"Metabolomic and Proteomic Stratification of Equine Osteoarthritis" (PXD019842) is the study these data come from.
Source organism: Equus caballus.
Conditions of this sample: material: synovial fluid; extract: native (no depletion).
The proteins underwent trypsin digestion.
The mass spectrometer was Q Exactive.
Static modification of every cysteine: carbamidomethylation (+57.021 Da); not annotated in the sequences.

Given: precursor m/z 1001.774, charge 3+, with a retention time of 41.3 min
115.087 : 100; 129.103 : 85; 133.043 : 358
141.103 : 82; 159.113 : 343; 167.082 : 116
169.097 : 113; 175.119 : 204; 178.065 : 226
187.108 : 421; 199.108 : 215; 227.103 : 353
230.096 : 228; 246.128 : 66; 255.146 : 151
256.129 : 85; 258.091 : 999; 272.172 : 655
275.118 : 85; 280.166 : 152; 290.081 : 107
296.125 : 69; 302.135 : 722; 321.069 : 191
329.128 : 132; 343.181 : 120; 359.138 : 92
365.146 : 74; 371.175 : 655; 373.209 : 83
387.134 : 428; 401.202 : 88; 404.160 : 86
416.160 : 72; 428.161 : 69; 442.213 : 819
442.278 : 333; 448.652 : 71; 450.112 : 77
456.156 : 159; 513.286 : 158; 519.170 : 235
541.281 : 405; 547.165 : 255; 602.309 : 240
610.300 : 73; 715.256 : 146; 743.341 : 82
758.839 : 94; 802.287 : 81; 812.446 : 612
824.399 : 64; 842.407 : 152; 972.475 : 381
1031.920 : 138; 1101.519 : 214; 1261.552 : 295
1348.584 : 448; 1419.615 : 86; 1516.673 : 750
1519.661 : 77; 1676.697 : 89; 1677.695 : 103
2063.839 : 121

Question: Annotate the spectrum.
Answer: [(175.119, "y1 +R"), (272.172, "y2 +P"), (442.278, "y4 +GL"), (602.309, "y5 +C"), (812.446, "y7 +PL"), (972.475, "y8 +C"), (1101.519, "y9 +E"), (1261.552, "y10 +C"), (1348.584, "y11 +S"), (1419.615, "y12 +A"), (1516.673, "y13 +P"), (758.839, "y13 2+"), (1676.697, "y14 +C"), (1031.920, "y17 2+ +PEC"), (187.108, "b2 +SV"), (302.135, "b3 +D"), (401.202, "b4 +V"), (842.407, "b8"), (255.146, "y2-NH3"), (169.097, "b2-H2O"), (824.399, "b8-H2O"), (159.113, "a2"), (373.209, "a4"), (199.108, "internal PE-CO"), (227.103, "internal PE"), (230.096, "internal PC-CO"), (256.129, "internal PAS"), (258.091, "internal PC"), (290.081, "internal EC"), (321.069, "internal CC"), (329.128, "internal CPA"), (371.175, "internal PCI"), (387.134, "internal PEC"), (416.160, "internal CPAS"), (442.213, "internal PCIA"), (450.112, "internal ECC"), (541.281, "internal PCIAV"), (547.165, "internal PECC"), (715.256, "internal PECCPA"), (133.043, "immonium C(cam)"), (1677.695, "y14 M+1")]

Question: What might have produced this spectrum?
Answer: SVDVPCIAVPECCPASCECPLCGLPR - 99%